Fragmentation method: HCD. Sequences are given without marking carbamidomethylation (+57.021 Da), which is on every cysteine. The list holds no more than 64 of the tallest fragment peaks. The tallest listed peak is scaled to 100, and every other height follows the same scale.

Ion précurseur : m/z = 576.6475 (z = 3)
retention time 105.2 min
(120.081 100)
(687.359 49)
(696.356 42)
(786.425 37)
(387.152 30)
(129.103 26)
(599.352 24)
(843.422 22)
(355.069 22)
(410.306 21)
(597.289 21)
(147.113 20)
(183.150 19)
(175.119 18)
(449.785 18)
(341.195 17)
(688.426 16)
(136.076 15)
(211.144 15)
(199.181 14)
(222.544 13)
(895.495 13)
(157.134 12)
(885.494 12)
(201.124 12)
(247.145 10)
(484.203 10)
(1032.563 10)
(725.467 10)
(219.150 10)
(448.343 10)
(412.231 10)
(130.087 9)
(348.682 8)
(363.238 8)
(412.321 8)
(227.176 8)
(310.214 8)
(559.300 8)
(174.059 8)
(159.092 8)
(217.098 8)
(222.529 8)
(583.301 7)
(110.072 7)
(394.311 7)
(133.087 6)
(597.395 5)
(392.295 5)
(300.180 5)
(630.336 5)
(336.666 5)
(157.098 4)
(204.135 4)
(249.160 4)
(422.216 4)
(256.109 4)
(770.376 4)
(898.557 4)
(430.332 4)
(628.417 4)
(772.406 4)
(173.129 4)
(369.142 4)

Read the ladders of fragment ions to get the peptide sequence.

Precursor m/z 576.6475, charge 3+, neutral mass 1726.921 Da.

y ions in order from the C-terminus, measured from water plus a proton (19.018):
y1 147.113: +128.095 = K
y2 204.135: +57.022 = G
y3 341.195: +137.060 = H
y4 412.231: +71.036 = A
y5 559.300: +147.069 = F
y6 630.336: +71.036 = A
y7 687.359: +57.023 = G
y8 786.425: +99.066 = V
y9 885.494: +99.069 = V
y10 1032.563: +147.069 = F
Difference between MH+ and the last y ion: 695.36 = a gap (residues unknown)

The b-ion series, read from the N-terminus, with a start of 1.007 (one proton):
b? 387.152: +386.145 = a gap (residues unknown)
b? 484.203: +97.051 = P
b? 597.289: +113.086 = L/I
b? 696.356: +99.067 = V
b? 843.422: +147.066 = F

So far the sequence reads [386.145]PLVFVVGAFAHGK, with masses in place of the unread parts. Leu and Ile weigh the same, so both are written L.

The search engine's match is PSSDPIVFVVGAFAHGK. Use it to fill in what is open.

The gap of 386.145 is PSSD, calculated 386.144.
The peptide's calculated mass is 1726.904 Da.

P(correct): 0.90
Annotated peaks:
- y1, 147.11
- y2, 204.14
- y3, 341.20
- y4, 412.23
- y5, 559.30
- y6, 630.34
- y7, 687.36
- y8, 786.43
- y9, 885.49
- y10, 1032.56
- b4, 387.15
- b5, 484.20
- b6, 597.29
- b7, 696.36
- b8, 843.42
- y1-H2O, 129.10
- y1-NH3, 130.09
- b4-H2O, 369.14
- a2, 157.10
- int(PI-CO), 183.15
- int(PI), 211.14
- int(VF-CO), 219.15
- int(VF), 247.15
- int(PIV), 310.21
- imm H, 110.07
- imm F, 120.08